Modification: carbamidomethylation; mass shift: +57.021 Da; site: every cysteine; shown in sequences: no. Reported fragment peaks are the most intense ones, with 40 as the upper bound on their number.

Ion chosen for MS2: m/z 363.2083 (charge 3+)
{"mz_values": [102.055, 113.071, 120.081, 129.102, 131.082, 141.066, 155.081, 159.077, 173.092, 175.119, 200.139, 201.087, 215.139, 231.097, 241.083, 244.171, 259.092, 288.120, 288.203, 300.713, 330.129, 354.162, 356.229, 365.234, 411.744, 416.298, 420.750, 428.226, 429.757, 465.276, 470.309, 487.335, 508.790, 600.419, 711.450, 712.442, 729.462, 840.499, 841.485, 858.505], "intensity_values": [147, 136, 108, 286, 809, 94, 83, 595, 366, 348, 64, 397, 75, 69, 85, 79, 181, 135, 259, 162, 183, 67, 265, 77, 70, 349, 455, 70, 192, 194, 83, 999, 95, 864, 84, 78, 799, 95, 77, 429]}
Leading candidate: ASAEELAKLR
Assignment confidence: high, 99%
Calculated monoisotopic mass: 1086.6033 Da | Error: -0.2 ppm | Measured neutral mass: 1086.603 Da | Order not shown by the fragments: none
Peak identities: y4 at 487.34; y5 at 600.42; a2 at 131.08; y6 at 729.46; b2 at 159.08; y7-H2O(2+) at 420.75; y7 at 858.51; int(AE) at 201.09; int(AE-CO) at 173.09; y3 at 416.30; y1 at 175.12; y6-H2O(2+) at 356.23; y2 at 288.20; y8(2+) at 465.28; y7(2+) at 429.76; int(AEE) at 330.13; int(EE) at 259.09; y5(2+) at 300.71; imm E at 102.06; int(SAE) at 288.12; y9(2+) at 508.79; y7-H2O at 840.50; b2-H2O at 141.07; int(EE-H2O) at 241.08; y6-H2O at 711.45; y4-NH3 at 470.31; y4(2+) at 244.17; y6-NH3 at 712.44; y6(2+) at 365.23; y7-NH3 at 841.49; int(EE-CO) at 231.10; y3-NH3(2+) at 200.14

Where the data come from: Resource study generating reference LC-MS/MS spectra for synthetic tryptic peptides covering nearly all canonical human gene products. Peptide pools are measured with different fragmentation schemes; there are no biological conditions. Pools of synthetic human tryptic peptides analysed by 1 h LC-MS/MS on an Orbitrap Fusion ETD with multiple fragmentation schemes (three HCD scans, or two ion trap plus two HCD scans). Sample details: run type: standard. Ion dissociation was performed by HCD. Material: synthetic peptides.